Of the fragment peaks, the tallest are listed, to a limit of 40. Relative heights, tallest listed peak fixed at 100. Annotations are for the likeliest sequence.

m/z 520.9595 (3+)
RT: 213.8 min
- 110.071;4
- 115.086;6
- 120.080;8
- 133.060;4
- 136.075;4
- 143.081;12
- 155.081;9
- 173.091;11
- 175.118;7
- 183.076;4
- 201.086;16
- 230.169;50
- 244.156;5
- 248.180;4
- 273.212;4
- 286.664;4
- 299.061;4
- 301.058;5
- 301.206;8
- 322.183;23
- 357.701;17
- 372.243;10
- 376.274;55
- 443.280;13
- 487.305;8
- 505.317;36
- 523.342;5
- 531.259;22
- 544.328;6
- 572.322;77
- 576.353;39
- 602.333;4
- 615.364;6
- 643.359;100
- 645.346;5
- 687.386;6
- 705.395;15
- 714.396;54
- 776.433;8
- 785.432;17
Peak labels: internal AA-CO = 115.086 | internal AA = 143.081 | internal AE-CO = 173.091 | internal AE-H2O = 183.076 | internal AE = 201.086 | tag ion = 230.169 | y2-H2O^2 = 244.156 | a1 = 273.212 | b1 = 301.206 | b2 = 372.243 | y1 = 376.274 | b3 = 443.280 | y2-H2O = 487.305 | y2 = 505.317 | a4 = 544.328 | b4 = 572.322 | y3 = 576.353 | a5 = 615.364 | b5 = 643.359 | y4-H2O = 687.386 | y4 = 705.395 | b6 = 714.396 | y5 = 776.433 | b7 = 785.432
Peptide candidates: {"[TMT6plex]-AAAEAAAAEAEK[TMT6plex]": "99%"}
Mass error: +0.4 ppm; Intensity explained: 81%; Protein match: Uncharacterized protein (CHLRE_12g495000v5, A0A2K3D1Z4); Residues: 333-344; Measured neutral mass: 1559.857 Da; Residues whose order the peaks leave open: none

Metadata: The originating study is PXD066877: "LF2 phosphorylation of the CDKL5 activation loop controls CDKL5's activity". Sample organism: Chlamydomonas reinhardtii. Flagella proteins separated by SDS-PAGE, in-gel trypsin digestion, TMT 6-plex labelling, high-pH reversed-phase fractionation (8 fractions) or Fe-NTA phosphopeptide enrichment; nanoLC C18 on Q Exactive Plus or Orbitrap Fusion. Recorded for this sample: method: TMT 6-plex, Q Exactive Plus. Proteins were digested with trypsin. Dissociation method: HCD.